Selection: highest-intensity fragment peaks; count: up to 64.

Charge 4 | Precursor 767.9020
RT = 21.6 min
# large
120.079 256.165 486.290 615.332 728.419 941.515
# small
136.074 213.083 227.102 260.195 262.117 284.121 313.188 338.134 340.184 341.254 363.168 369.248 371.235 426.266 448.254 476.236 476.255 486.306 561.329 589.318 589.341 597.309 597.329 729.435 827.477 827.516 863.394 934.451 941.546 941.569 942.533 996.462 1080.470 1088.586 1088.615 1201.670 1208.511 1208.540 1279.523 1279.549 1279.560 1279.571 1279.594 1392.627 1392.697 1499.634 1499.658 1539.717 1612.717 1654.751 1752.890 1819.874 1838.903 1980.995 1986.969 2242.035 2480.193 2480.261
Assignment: AAIIGYPDASVWAHSEGAALFNVIEPELK (probable, 90%)
Calculated monoisotopic mass: 3067.5655 Da; Explained intensity: 59%; Bond coverage: 12 of 28; Residues the ladder does not order: A1-I3, P7-A19, P26-E27, L28-K29
Fragment annotation: immonium F at 120.079, immonium Y at 136.074, internal EP at 227.102, b3 at 256.165, y2 at 260.195, internal FN at 262.117, internal PDA at 284.121, internal GAAL at 313.188, internal IEP at 340.184, a4 at 341.254, b4 at 369.248, y3-H2O at 371.235, b5 at 426.266, y4 at 486.290, b6 at 589.341, y5-H2O at 597.329, y5 at 615.332, y6 at 728.419, y7 at 827.477, b19++ at 934.451, y8 at 941.515, y9 at 1088.586, y10 at 1201.670, b20 at 1980.995, y23 at 2480.261

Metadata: Source organism: Strongyloides stercoralis. Recorded for this sample: material: infective third-stage larvae (iL3); time: 3 days agar plate culture; extract: RapiGest SF in TEAB lysate, tryptic digest. The protein sample was treated with trypsin for digestion. Mass spectrometer used: TripleTOF 5600.